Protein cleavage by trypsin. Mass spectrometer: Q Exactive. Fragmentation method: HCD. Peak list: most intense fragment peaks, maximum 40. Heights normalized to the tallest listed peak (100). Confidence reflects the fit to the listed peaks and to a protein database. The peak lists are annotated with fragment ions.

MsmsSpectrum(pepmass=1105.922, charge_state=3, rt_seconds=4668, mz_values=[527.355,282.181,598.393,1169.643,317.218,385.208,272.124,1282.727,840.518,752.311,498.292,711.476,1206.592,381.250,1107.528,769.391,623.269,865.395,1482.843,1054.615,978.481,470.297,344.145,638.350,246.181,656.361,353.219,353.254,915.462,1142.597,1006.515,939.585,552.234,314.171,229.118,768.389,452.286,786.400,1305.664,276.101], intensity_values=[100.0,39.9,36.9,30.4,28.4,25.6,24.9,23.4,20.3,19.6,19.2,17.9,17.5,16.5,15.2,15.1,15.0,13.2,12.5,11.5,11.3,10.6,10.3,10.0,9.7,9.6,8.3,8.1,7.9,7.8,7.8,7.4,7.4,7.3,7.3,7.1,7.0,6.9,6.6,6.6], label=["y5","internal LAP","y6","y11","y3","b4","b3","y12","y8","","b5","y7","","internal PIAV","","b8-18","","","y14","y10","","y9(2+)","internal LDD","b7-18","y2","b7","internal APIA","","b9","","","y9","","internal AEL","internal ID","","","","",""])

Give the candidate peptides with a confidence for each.
AAELLGTMQGGYNIDSLVSLLDDVELAPIAVK [99%]

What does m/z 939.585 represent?
The peak at m/z 939.585 comes from y9, that is, the last 9 residues (VELAPIAVK), charge 1+.

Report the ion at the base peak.
The signal at m/z 527.355 is annotated y5: the last 5 residues (PIAVK), charge 1+.

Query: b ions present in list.
b3, b4, b5, b7 and b9.

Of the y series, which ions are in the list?
y2, y3, y5, y6, y7, y8, y9, y10, y11, y12 and y14.